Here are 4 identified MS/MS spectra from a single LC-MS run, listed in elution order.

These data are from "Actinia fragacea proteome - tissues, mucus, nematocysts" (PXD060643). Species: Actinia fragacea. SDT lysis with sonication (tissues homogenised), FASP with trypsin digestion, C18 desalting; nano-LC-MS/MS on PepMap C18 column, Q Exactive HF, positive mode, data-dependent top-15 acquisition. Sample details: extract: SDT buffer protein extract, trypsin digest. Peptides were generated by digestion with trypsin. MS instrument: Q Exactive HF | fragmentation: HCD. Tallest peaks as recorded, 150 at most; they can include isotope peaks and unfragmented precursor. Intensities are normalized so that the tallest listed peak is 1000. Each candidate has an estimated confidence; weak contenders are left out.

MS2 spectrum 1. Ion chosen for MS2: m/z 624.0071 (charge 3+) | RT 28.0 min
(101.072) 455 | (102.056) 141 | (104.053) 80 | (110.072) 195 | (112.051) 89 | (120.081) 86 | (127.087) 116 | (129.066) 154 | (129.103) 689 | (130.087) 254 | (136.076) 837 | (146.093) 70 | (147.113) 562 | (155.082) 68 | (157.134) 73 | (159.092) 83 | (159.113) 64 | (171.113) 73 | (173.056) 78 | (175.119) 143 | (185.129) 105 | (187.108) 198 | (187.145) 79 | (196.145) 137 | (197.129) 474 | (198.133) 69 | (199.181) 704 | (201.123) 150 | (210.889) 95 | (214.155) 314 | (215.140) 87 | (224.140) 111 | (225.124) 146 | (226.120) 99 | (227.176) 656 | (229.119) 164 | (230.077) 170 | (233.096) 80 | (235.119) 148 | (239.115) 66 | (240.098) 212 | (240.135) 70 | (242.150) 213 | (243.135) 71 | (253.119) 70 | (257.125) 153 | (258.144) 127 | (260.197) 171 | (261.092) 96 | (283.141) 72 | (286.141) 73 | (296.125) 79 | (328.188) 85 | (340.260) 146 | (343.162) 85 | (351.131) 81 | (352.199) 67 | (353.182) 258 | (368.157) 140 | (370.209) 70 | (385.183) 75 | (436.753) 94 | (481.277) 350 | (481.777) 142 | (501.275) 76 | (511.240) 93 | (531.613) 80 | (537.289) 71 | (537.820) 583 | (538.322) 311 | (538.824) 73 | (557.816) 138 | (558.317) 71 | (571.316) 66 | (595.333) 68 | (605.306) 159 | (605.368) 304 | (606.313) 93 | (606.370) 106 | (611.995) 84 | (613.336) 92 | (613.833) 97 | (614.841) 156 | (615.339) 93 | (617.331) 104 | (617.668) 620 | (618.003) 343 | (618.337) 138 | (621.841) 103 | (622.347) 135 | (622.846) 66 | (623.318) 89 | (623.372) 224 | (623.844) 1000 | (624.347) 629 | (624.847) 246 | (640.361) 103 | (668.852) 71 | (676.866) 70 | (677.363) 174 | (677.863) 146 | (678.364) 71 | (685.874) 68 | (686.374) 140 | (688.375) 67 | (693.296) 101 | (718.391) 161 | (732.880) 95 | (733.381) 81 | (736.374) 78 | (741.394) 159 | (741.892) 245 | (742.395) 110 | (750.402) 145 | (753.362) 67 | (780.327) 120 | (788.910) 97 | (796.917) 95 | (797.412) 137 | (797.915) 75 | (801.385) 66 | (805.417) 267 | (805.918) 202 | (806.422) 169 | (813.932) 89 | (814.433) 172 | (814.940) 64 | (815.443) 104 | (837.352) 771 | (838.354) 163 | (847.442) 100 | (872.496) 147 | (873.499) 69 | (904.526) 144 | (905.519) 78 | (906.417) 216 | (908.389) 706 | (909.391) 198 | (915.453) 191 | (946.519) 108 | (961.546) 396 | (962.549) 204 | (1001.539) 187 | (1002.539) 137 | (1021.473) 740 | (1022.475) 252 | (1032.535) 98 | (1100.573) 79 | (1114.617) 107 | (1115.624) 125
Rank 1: QLQQQQLEALREQQK isolated at M+2 (99%)
Matched intensity: 33%; Cleavages seen: 9 of 14
Peaks accounted for:
ion	m/z
a1	101.072
immonium E	102.056
y1-H2O	129.103
y1-NH3	130.087
y1	147.113
a2	214.155
b2-H2O	224.140
b2-NH3	225.124
b2	242.150
y2-NH3	258.144
b3-H2O	352.199
b3-NH3	353.182
b3	370.209
internal QQQ	385.183
y7 2+	436.753
y8 2+	501.275
y9 2+	557.816
y9 2+ 13C	558.317
y10-NH3 2+	613.336
y10-NH3 2+ 13C	613.833
p-H2O 3+	617.331
p-NH3 3+	617.668
p-NH3 3+ 13C	618.003
p-NH3 3+ 13C2	618.337
y10 2+	621.841
y10 2+ 13C	622.347
y10 2+ 13C2	622.846
y11-H2O 2+	676.866
y11-NH3 2+	677.363
y11-NH3 2+ 13C	677.863
y11-NH3 2+ 13C2	678.364
y11 2+	685.874
y11 2+ 13C	686.374
y5	688.375
b6-H2O	736.374
y12-NH3 2+	741.394
y12-NH3 2+ 13C	741.892
y12-NH3 2+ 13C2	742.395
b13-NH3 2+	788.910
y13-NH3 2+	805.417
y13-NH3 2+ 13C	805.918
y13-NH3 2+ 13C2	806.422
y13 2+	813.932
y13 2+ 13C	814.433
y13 2+ 13C2	814.940
y13 2+ 13C3	815.443
y7	872.496
y7 13C	873.499
y8	1001.539
y8 13C	1002.539
y9	1114.617
y9 13C	1115.624

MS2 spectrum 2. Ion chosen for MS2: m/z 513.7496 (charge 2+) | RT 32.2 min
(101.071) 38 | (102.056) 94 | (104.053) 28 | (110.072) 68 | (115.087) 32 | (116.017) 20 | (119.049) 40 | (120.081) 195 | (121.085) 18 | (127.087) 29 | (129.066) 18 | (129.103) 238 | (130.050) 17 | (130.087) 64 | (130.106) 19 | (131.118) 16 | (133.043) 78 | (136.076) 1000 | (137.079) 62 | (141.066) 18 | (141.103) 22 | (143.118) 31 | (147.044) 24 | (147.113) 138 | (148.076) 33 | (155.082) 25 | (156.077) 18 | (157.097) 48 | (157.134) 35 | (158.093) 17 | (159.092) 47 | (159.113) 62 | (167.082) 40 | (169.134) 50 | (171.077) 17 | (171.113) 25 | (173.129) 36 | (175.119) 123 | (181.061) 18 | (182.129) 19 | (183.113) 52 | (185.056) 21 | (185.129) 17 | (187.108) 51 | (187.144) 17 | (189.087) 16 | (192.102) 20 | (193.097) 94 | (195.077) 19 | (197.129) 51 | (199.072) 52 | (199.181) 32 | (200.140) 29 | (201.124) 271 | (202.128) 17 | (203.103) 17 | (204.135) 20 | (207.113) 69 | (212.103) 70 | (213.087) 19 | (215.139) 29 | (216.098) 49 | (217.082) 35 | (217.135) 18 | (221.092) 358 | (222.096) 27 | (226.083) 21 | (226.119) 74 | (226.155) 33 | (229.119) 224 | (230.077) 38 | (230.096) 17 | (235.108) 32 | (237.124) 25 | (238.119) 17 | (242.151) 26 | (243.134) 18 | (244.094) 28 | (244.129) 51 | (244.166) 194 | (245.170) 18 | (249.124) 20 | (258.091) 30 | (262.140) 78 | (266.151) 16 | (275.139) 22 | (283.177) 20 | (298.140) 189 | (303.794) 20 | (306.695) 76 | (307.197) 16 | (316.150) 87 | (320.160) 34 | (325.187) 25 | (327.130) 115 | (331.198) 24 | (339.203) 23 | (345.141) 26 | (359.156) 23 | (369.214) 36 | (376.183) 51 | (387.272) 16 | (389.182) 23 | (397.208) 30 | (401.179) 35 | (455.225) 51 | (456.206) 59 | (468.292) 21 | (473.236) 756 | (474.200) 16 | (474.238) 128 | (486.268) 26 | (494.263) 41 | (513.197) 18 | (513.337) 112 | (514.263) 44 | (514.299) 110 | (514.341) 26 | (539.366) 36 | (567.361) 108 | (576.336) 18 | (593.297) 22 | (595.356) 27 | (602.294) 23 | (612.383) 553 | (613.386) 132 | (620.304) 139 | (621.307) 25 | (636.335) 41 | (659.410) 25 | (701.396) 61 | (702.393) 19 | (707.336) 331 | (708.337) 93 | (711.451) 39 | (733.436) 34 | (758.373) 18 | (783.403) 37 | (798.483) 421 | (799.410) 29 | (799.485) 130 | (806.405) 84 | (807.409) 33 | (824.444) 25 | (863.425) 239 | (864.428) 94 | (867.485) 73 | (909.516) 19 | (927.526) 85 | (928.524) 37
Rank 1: YGVSFPNDK (99%)
Matched intensity: 47%; Cleavages seen: 8 of 8
Peaks accounted for:
ion	m/z
immonium F	120.081
immonium F 13C	121.085
y1-H2O	129.103
y1-NH3	130.087
y1-H2O 13C	130.106
immonium Y	136.076
immonium Y 13C	137.079
y1	147.113
internal GV	157.097
internal VS-CO	159.113
internal VS	187.108
a2	193.097
internal SF-CO	207.113
internal PN	212.103
b2	221.092
b2 13C	222.096
internal ND	230.077
internal SF	235.108
y4 2+	237.124
y2-H2O	244.129
y2	262.140
b3	320.160
internal PND	327.130
y3-NH3	359.156
y3	376.183
b4-H2O	389.182
y4-H2O	455.225
y4-NH3	456.206
y4	473.236
internal FPND	474.200
y4 13C	474.238
y5-H2O	602.294
y5	620.304
y5 13C	621.307
y6	707.336
y6 13C	708.337
y7	806.405
y7 13C	807.409
y8	863.425
y8 13C	864.428

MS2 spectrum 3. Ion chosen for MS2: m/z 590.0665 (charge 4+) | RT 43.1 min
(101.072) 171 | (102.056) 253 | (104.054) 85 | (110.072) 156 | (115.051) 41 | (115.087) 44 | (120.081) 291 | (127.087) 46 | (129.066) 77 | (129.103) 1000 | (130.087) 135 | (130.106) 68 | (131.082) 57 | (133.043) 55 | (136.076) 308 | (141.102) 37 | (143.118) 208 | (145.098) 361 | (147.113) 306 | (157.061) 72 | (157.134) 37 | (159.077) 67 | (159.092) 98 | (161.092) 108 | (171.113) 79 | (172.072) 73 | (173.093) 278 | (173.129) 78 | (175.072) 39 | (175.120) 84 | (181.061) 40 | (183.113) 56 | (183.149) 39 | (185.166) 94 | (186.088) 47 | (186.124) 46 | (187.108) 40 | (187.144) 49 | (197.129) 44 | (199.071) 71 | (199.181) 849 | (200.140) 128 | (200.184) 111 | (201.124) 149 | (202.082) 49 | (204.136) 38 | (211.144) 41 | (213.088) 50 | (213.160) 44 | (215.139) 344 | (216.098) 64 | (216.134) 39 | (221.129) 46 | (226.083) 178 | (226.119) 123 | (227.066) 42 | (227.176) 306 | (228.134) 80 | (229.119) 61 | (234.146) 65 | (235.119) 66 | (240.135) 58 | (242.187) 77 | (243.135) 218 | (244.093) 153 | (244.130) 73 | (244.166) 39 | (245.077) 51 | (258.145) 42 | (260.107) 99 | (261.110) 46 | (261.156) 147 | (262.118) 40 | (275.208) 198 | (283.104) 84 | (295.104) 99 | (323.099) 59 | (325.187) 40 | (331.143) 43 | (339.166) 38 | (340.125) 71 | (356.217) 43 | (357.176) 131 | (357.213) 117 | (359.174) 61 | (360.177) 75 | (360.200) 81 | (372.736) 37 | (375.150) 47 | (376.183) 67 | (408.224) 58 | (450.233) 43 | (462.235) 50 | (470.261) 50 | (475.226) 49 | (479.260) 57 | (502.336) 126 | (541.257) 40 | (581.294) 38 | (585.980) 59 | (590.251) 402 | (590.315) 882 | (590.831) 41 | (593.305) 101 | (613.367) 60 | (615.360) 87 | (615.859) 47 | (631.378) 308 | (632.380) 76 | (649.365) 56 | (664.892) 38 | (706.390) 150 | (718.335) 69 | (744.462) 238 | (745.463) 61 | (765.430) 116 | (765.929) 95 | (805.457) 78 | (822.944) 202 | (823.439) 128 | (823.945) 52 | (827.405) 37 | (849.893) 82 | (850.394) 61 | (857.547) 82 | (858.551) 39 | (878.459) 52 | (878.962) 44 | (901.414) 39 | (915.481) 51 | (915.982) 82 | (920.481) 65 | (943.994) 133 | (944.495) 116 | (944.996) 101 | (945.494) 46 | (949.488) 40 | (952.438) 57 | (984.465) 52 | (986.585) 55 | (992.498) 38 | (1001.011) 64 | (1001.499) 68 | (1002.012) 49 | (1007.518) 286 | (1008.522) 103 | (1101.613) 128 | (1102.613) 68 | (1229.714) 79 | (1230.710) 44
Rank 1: ILENGGQDSNVKDELIENLKK isolated at M+1 (98%)
Matched intensity: 40%; Cleavages seen: 16 of 20
Peaks accounted for:
ion	m/z
immonium Q	101.072
immonium E	102.056
y1-H2O	129.103
y1-NH3	130.087
y1-H2O 13C	130.106
y1	147.113
a2	199.181
a2 13C	200.184
b2	227.176
y2	275.208
internal LEN-H2O	339.166
b3	356.217
internal LEN	357.176
y6 2+	372.736
b4	470.261
y4	502.336
y5-H2O	613.367
y10 2+	615.360
y10 2+ 13C	615.859
y5	631.378
y5 13C	632.380
y11 2+	664.892
y6	744.462
y6 13C	745.463
y13 2+	765.430
y13 2+ 13C	765.929
y14 2+	822.944
y14 2+ 13C	823.439
y14 2+ 13C2	823.945
y7	857.547
y7 13C	858.551
y15-NH3 2+	878.459
y15-NH3 2+ 13C	878.962
y16 2+	915.481
y16 2+ 13C	915.982
y17 2+	943.994
y17 2+ 13C	944.495
y17 2+ 13C2	944.996
y17 2+ 13C3	945.494
y8	986.585
y18-NH3 2+	992.498
y18 2+	1001.011
y9	1101.613
y9 13C	1102.613
y10	1229.714
y10 13C	1230.710

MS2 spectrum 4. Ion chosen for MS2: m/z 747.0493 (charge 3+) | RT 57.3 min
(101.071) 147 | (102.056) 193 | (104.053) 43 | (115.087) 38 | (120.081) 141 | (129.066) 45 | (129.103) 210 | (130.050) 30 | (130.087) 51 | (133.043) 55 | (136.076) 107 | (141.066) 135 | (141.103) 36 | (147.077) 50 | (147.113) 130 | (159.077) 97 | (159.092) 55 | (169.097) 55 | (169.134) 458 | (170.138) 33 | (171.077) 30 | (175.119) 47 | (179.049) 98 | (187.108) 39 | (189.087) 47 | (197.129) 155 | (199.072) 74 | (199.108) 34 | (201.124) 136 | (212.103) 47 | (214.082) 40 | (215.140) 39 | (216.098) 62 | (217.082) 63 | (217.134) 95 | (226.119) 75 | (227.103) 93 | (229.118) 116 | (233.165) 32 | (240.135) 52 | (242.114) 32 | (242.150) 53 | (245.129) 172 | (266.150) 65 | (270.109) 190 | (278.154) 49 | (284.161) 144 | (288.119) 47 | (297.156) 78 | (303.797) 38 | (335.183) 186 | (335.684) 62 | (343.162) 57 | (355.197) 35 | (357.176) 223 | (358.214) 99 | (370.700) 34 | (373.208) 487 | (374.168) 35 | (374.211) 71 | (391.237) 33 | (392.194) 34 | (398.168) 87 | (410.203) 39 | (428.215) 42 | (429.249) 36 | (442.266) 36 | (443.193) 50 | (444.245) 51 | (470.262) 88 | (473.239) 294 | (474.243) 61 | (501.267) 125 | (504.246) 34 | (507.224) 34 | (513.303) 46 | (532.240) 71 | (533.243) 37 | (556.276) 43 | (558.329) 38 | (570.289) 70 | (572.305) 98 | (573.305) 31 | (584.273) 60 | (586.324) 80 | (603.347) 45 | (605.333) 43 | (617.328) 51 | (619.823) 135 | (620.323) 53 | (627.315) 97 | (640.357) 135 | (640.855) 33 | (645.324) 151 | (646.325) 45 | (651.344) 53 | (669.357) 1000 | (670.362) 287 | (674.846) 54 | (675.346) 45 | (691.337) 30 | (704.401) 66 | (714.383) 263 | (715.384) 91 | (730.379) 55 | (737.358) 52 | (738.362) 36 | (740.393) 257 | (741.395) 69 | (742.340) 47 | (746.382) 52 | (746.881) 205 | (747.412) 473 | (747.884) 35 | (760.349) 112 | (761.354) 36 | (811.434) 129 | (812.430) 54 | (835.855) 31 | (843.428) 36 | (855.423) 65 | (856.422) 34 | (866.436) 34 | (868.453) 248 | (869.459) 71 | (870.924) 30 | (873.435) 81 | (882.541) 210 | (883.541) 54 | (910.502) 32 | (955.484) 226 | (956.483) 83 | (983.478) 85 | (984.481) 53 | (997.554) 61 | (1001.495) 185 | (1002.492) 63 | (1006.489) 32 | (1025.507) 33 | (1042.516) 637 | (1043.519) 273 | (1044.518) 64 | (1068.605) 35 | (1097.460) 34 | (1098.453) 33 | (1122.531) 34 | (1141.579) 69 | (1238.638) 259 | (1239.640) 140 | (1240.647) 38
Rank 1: ASEPFIDLQPISAGAAPAGAPEK isolated at M+2 (85%) / ASEPFIDLQ[+0.9840]PISAGAAPAGAPEK isolated at M+1 (5%)
Matched intensity: 50%; Cleavages seen: 16 of 22
Peaks accounted for (best match):
ion	m/z
immonium Q	101.071
immonium E	102.056
immonium F	120.081
y1-H2O	129.103
y1-NH3	130.087
b2-H2O	141.066
y1	147.113
b2	159.077
y3 2+	187.108
internal SAG	216.098
internal PAG	226.119
internal AAP	240.135
b3-H2O	270.109
b3	288.119
internal GAAP	297.156
y7 2+	335.183
y7 2+ 13C	335.684
y3-H2O	355.197
internal DLQ	357.176
internal PFI	358.214
y8 2+	370.700
y3	373.208
internal EPF	374.168
y3 13C	374.211
y4	444.245
internal IDLQ	470.262
internal PFID	473.239
internal PFID 13C	474.243
y5	501.267
a5	504.246
b5	532.240
b5 13C	533.243
y6	572.305
y6 13C	573.305
internal PFIDL	586.324
a6	617.328
b6-H2O	627.315
b6	645.324
b6 13C	646.325
y7-H2O	651.344
y7	669.357
y7 13C	670.362
internal PFIDLQ	714.383
internal PFIDLQ 13C	715.384
y8	740.393
y8 13C	741.395
b7-H2O	742.340
p 3+	746.382
b7	760.349
b7 13C	761.354
y9	811.434
y9 13C	812.430
b8-H2O	855.423
b8-H2O 13C	856.422
y10	868.453
y10 13C	869.459
b8	873.435
b9-H2O	983.478
b9-H2O 13C	984.481
b9	1001.495
b9 13C	1002.492